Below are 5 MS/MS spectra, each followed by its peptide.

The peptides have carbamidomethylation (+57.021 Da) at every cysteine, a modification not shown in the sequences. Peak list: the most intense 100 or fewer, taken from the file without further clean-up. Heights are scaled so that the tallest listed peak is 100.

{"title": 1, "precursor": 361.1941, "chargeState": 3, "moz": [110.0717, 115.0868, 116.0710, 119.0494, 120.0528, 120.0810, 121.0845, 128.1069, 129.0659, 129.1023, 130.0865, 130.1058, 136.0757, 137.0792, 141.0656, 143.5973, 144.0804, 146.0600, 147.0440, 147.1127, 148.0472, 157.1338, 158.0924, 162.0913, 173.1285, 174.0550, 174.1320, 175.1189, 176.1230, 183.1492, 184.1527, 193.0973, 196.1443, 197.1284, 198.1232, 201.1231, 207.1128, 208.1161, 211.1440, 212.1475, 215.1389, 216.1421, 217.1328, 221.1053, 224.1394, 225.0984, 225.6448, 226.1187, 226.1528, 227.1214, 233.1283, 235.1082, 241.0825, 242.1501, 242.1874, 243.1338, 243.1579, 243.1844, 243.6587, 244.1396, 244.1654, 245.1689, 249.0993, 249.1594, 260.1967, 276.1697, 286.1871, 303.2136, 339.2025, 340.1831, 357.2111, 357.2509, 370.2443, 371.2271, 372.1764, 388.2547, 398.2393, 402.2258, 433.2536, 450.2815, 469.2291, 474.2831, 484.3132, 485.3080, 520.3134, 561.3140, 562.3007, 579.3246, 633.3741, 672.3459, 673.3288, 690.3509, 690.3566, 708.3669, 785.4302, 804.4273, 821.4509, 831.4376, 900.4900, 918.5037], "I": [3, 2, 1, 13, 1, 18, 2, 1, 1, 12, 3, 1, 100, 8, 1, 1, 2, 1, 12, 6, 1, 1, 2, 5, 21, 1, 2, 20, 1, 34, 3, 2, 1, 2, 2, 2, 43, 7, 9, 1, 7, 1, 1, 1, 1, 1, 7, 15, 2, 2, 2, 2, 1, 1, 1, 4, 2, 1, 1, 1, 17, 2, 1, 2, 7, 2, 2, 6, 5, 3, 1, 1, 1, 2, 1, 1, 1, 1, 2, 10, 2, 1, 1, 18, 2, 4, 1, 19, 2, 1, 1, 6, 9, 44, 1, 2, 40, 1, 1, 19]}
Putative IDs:
  YPLEEFKR | near certain
Ions assigned:
m/z 136.0757: imm Y
m/z 708.3669: y5
m/z 821.4509: y6
m/z 183.1492: int. PL-CO
m/z 175.1189: y1
m/z 579.3246: y4
m/z 918.5037: y7
m/z 120.0810: imm F
m/z 450.2815: y3
m/z 690.3566: y5-H2O
m/z 211.1440: int. PL
m/z 137.0792: imm Y isotope
m/z 225.6448: y3++
m/z 215.1389: int. LE-CO
m/z 303.2136: y2
m/z 561.3140: y4-H2O
m/z 243.1338: int. LE
m/z 184.1527: int. PL-CO isotope
m/z 286.1871: y2-NH3
m/z 469.2291: int. PLEE
m/z 804.4273: y6-NH3
m/z 276.1697: int. FK
m/z 233.1283: a2
m/z 433.2536: y3-NH3
m/z 121.0845: imm F isotope
m/z 158.0924: y1-NH3
m/z 372.1764: int. LEE
m/z 562.3007: y4-NH3
m/z 176.1230: y1 isotope
m/z 212.1475: int. PL isotope
m/z 216.1421: int. LE-CO isotope
m/z 900.4900: y7-H2O
m/z 217.1328: y3-NH3++
m/z 143.5973: y2-NH3++
m/z 402.2258: y6-H2O++

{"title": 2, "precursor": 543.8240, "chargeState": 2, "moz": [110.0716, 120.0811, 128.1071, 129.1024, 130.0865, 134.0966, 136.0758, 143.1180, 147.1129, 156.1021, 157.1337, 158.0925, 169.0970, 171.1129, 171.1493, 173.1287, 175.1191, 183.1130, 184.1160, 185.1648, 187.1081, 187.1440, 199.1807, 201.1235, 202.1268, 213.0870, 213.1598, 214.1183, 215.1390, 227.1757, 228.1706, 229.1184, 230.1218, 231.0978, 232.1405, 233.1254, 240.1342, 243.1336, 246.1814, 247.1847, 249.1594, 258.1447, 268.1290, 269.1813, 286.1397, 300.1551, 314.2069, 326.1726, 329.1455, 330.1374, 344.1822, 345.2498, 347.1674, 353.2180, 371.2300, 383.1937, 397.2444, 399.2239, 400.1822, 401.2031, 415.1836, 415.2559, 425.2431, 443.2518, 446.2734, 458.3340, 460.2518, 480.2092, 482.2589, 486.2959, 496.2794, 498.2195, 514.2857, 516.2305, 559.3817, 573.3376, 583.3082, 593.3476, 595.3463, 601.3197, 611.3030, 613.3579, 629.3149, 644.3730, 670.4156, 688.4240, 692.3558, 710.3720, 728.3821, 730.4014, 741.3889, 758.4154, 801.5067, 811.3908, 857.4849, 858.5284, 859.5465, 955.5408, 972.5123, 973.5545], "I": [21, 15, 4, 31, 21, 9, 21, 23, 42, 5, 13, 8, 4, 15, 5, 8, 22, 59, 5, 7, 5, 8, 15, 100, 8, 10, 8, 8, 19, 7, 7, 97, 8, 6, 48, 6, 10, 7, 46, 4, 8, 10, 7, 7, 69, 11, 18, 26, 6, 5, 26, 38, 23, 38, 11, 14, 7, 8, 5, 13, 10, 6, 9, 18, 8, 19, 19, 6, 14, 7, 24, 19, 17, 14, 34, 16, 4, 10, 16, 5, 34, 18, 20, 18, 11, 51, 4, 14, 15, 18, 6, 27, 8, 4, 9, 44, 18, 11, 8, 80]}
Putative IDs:
  IDGLETLVVK | near certain
Ions assigned:
m/z 201.1235: a2
m/z 229.1184: b2
m/z 973.5545: y9
m/z 286.1397: b3
m/z 688.4240: y6
m/z 246.1814: y2
m/z 858.5284: y8
m/z 147.1129: y1
m/z 345.2498: y3
m/z 611.3030: b6-H2O
m/z 559.3817: y5
m/z 129.1024: y1-H2O
m/z 326.1726: int. LET-H2O
m/z 344.1822: int. LET
m/z 143.1180: int. GL-CO
m/z 130.0865: y1-NH3
m/z 629.3149: b6
m/z 458.3340: y4
m/z 215.1390: int. TL
m/z 314.2069: int. TLV
m/z 443.2518: int. ETLV
m/z 171.1129: int. GL
m/z 401.2031: int. GLET
m/z 955.5408: y9-H2O
m/z 371.2300: a4
m/z 300.1551: int. GLE
m/z 670.4156: y6-H2O
m/z 258.1447: a3
m/z 213.0870: int. ET-H2O
m/z 415.1836: int. DGLE
m/z 202.1268: a2 isotope
m/z 801.5067: y7
m/z 187.1440: int. TL-CO
m/z 230.1218: b2 isotope
m/z 213.1598: int. LV
m/z 399.2239: b4
m/z 268.1290: b3-H2O
m/z 185.1648: int. LV-CO
m/z 243.1336: int. LE
m/z 228.1706: y2-H2O
m/z 231.0978: int. ET
m/z 601.3197: a6
m/z 247.1847: y2 isotope

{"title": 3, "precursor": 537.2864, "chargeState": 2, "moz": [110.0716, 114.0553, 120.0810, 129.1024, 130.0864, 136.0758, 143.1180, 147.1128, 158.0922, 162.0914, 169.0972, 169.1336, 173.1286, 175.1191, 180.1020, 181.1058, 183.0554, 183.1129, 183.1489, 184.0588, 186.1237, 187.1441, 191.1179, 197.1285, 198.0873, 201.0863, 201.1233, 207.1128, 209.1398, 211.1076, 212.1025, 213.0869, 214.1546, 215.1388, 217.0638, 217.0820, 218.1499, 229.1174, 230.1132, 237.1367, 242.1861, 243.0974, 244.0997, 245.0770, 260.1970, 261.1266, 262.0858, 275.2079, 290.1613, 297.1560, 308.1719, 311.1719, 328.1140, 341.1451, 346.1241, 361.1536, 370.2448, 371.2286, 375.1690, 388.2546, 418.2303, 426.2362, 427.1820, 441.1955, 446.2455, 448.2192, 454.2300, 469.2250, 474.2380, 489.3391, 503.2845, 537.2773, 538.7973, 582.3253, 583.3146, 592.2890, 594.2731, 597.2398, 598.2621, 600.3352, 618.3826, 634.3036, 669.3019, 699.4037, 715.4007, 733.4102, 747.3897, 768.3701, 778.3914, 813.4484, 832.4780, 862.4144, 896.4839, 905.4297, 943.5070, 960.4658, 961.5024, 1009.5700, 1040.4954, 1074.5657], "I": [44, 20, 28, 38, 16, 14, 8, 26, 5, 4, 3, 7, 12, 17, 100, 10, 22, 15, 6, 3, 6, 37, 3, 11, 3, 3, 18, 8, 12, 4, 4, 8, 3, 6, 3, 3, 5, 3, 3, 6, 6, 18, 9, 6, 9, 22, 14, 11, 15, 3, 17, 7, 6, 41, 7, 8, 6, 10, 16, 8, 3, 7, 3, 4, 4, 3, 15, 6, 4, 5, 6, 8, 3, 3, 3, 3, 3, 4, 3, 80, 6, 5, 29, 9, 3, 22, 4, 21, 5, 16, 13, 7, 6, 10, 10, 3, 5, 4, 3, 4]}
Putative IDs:
  IM[Oxidation]NVPDQLK | near certain
Ions assigned:
m/z 600.3352: y5
m/z 341.1451: int. PDQ
m/z 129.1024: y1-H2O
m/z 147.1128: y1
m/z 261.1266: b2
m/z 375.1690: b3
m/z 130.0864: y1-NH3
m/z 813.4484: y7
m/z 454.2300: int. PDQL
m/z 197.1285: b2-CH4SO
m/z 371.2286: y3-NH3
m/z 260.1970: y2
m/z 699.4037: y6
m/z 388.2546: y3
m/z 361.1536: int. M[Oxidation]NV
m/z 311.1719: b3-CH4SO
m/z 503.2845: y4
m/z 896.4839: y8-CH4SO
m/z 242.1861: y2-H2O
m/z 370.2448: y3-H2O
m/z 446.2455: a4
m/z 474.2380: b4
m/z 583.3146: y5-NH3
m/z 582.3253: y5-H2O

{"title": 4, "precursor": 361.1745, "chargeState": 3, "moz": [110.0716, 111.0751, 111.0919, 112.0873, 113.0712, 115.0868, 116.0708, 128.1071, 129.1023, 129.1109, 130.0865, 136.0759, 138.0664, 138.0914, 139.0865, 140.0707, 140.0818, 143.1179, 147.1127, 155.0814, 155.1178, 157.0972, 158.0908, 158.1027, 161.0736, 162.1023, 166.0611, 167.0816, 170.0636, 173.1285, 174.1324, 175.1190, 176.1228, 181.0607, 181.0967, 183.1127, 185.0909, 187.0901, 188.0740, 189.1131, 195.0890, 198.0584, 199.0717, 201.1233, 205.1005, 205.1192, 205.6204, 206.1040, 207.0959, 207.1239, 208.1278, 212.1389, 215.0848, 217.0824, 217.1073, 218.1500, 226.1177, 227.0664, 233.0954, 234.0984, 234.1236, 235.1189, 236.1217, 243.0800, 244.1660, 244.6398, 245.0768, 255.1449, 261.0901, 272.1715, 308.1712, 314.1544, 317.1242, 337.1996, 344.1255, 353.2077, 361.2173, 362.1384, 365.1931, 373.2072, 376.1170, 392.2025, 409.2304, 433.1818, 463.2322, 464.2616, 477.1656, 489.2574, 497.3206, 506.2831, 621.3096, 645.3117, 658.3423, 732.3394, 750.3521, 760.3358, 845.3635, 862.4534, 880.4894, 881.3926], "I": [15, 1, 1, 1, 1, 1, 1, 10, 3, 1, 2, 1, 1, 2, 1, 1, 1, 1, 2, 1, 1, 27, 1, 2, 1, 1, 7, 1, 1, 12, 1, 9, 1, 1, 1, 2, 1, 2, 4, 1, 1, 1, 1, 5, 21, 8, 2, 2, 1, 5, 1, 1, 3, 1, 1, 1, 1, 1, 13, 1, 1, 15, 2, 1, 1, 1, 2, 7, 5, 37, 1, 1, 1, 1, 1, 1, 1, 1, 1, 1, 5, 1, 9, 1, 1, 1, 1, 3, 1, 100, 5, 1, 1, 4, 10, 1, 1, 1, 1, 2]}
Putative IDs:
  VTMEDPHPR | near certain
Ions assigned:
m/z 506.2831: y4
m/z 272.1715: y2
m/z 205.1005: int. TM-CO
m/z 235.1189: int. PH
m/z 110.0716: imm H
m/z 233.0954: int. TM
m/z 173.1285: a2
m/z 750.3521: y6
m/z 409.2304: y3
m/z 175.1190: y1
m/z 205.1192: y3++
m/z 255.1449: y2-NH3
m/z 621.3096: y5
m/z 261.0901: int. ME
m/z 201.1233: b2
m/z 207.1239: int. PH-CO
m/z 376.1170: int. MED
m/z 732.3394: y6-H2O
m/z 215.0848: int. TM-H2O
m/z 489.2574: y4-NH3
m/z 881.3926: y7
m/z 206.1040: int. TM-CO isotope
m/z 245.0768: int. ED
m/z 183.1127: b2-H2O
m/z 236.1217: int. PH isotope
m/z 205.6204: y3++ isotope
m/z 234.0984: int. TM isotope
m/z 227.0664: int. ED-H2O
m/z 243.0800: int. ME-H2O
m/z 174.1324: a2 isotope
m/z 362.1384: int. TME
m/z 111.0751: imm H isotope
m/z 314.1544: b3-H2O
m/z 477.1656: int. TMED
m/z 176.1228: y1 isotope
m/z 392.2025: y3-NH3
m/z 112.0873: imm R-NH3
m/z 217.0824: int. ED-CO
m/z 344.1255: int. TME-H2O
m/z 208.1278: int. PH-CO isotope
m/z 158.0908: y1-NH3

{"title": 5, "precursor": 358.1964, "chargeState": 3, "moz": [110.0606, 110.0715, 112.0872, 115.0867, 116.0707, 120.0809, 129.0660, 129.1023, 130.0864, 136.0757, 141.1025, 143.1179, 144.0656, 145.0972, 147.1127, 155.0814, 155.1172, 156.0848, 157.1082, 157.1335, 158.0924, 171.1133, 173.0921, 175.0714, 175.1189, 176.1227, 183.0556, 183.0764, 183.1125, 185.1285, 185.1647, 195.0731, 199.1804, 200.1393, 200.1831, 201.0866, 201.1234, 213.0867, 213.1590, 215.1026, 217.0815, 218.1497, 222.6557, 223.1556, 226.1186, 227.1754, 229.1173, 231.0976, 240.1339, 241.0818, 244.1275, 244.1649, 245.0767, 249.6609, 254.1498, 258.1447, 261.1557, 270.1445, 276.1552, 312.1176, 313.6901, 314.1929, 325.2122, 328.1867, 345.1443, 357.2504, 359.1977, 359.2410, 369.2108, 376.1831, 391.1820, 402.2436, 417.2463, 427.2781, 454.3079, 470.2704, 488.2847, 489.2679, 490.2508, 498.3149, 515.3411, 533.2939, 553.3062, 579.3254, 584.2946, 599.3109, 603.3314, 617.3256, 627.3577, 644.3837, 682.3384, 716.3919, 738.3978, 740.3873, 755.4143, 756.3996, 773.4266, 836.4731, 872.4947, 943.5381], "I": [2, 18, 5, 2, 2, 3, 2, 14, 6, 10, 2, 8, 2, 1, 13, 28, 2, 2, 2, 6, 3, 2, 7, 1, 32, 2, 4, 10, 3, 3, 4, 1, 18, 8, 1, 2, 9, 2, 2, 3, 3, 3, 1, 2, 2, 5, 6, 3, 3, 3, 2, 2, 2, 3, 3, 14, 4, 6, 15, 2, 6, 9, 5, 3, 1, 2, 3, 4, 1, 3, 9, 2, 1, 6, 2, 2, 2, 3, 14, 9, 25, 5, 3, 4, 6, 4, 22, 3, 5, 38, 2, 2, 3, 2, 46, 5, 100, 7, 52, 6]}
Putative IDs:
  EAVEEALRR | near certain
Ions assigned:
m/z 773.4266: y6
m/z 872.4947: y7
m/z 755.4143: y6-H2O
m/z 644.3837: y5
m/z 175.1189: y1
m/z 515.3411: y4
m/z 183.0764: b2-H2O
m/z 314.1929: y2-NH3
m/z 201.1234: int. VE-CO
m/z 498.3149: y4-NH3
m/z 143.1179: int. AV-CO
m/z 173.0921: a2
m/z 313.6901: y5-H2O++
m/z 157.1335: int. AL-CO
m/z 943.5381: y8
m/z 427.2781: y3-NH3
m/z 229.1173: int. VE
m/z 112.0872: imm R-NH3
m/z 756.3996: y6-NH3
m/z 627.3577: y5-NH3
m/z 185.1285: int. AL
m/z 158.0924: y1-NH3
m/z 249.6609: y4-NH3++
m/z 171.1133: int. AV
m/z 470.2704: int. EALR
m/z 201.0866: b2
m/z 157.1082: y1-H2O
m/z 176.1227: y1 isotope
m/z 222.6557: y3++

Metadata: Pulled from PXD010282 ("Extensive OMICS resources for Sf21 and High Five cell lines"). Organisms in this study: Spodoptera frugiperda and Trichoplusia ni. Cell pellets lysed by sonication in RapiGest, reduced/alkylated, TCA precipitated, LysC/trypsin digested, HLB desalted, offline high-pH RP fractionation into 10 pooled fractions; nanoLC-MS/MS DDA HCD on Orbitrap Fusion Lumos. Recorded for this sample: strain: Sf21; material: cells; extract: tryptic peptides, high pH reversed-phase prefractionated; method: MaxQuant Andromeda peak list, HCD FTMS. Peptides were generated by digestion with trypsin. Note that fragments of known charge are reported as if singly charged.